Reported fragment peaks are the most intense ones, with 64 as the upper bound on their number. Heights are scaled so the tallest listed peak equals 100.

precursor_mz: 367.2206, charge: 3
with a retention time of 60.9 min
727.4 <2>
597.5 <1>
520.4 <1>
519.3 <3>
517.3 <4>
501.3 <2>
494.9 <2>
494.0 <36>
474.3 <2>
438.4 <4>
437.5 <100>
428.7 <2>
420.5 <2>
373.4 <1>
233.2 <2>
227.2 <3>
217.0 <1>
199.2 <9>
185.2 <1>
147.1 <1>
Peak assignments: y7++ at 437.5 | y8++ at 494.0 | b2 at 227.2 | b6 at 727.4 | a2 at 199.2
Call: LINRDDLIK
Confidence in the match: 0.70
Not ruled out: IINRDDLIK (0.25)
These differ only by I and L, which have the same mass.

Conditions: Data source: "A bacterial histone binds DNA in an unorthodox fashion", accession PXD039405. Experimental condition: organism: Bdellovibrio bacteriovorus; material: cells; extract: sucrose gradient top fraction (soluble cytosolic proteins); method: LTQ Orbitrap Velos, CID, 120 min stepped gradient. Digestion of the proteins employed trypsin. Fragmentation: CID. The fragment scans are low resolution (about ±0.5 m/z).